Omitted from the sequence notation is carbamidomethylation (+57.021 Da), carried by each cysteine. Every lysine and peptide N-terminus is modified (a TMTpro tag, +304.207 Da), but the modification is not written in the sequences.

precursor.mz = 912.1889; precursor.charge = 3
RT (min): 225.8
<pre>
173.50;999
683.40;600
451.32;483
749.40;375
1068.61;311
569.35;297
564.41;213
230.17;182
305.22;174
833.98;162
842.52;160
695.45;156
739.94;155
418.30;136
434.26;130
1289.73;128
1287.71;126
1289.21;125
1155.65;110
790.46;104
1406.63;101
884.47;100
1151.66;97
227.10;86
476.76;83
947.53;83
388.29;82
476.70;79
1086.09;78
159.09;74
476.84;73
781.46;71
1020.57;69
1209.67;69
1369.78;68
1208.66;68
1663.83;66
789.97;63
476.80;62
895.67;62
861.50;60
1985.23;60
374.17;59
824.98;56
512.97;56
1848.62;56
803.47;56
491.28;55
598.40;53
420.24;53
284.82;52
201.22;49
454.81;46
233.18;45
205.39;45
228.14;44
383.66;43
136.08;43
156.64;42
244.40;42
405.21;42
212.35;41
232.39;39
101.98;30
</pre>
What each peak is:
683.40 b7 2+
451.32 y1
1068.61 y6
569.35 b5 2+
564.41 y2
305.22 tag ion
833.98 b10 2+
842.52 y4
695.45 y3
739.94 b8 2+
434.26 b1
1155.65 y7
790.46 b9 2+
227.10 int. PE
1086.09 b14 2+
781.46 b9-H2O 2+
1020.57 b13 2+
1369.78 y9
374.17 int. PEF
824.98 b10-H2O 2+
491.28 b2
Call: EGVKDIDITSPEFMIK - high
Mods: only the fixed ones
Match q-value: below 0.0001
Protein: AHNAK nucleoprotein (Ahnak, E9Q616)
Location: 169-184
Stretches of unproven order: V3-D5, I6-D7, P11-E12

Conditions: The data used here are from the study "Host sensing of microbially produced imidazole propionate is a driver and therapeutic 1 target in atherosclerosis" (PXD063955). Sample origin: Mus musculus. Digest: trypsin. Acquisition details: instrument Orbitrap Fusion, fragmentation HCD.